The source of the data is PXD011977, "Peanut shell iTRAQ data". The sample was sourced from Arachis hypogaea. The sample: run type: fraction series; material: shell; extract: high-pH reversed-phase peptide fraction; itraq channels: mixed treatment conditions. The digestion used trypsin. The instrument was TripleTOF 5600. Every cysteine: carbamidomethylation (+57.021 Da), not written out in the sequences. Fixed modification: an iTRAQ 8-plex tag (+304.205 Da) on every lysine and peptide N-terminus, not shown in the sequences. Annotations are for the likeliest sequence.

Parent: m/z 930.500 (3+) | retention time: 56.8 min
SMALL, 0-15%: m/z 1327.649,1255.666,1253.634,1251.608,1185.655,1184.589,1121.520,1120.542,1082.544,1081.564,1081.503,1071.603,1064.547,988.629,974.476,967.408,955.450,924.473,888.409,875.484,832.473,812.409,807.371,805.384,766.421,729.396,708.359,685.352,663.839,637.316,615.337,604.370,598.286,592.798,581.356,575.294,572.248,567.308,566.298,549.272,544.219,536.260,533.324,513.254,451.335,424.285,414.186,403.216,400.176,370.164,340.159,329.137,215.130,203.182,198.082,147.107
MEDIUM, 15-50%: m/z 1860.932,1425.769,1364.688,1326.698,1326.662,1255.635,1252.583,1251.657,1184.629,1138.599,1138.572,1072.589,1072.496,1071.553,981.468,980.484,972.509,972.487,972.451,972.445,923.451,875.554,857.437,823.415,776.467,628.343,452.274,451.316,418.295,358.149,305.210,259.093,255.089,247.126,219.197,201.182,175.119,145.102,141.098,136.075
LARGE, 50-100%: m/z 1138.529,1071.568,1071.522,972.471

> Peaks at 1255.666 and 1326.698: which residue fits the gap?
The spacing comes out at 71.032. That corresponds to alanine (A), residue mass 71.037.

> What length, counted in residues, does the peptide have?
Length: 23 residues.

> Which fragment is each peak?
175.119 = y1 +R, 566.298 = y4 +YVE, 708.359 = y6 +AA, 923.451 = y8 +TN, 980.484 = y9 +G, 1138.529 = y11 +GT, 1251.657 = y12 +L, 452.274 = b1 +F, 615.337 = b2 +Y, 729.396 = b3 +N, 857.437 = b4 +Q, 972.471 = b5 +D, 1071.553 = b6 +V, 1184.629 = b7 +I, 1255.666 = b8 +A, 1326.698 = b9 +A, 1425.769 = b10 +V, 549.272 = y4-17, 805.384 = y7-17, 1120.542 = y11-18, 1121.520 = y11-17, 955.450 = b5-17, 424.285 = a1, 136.075 = Y immonium, 305.210 = cleaved tag

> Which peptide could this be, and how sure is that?
FYNQDVIAAVILGTGTNAAYVER
Confidence in the match: 99%
Next best: none close

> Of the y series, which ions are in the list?
y1, y4, y6, y8, y9, y11 and y12.

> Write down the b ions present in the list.
b1, b2, b3, b4, b5, b6, b7, b8, b9 and b10.

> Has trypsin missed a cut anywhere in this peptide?
The peptide contains none.

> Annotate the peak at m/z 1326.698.
m/z 1326.698 = b9; the first 9 residues (FYNQDVIAA), charge 1+.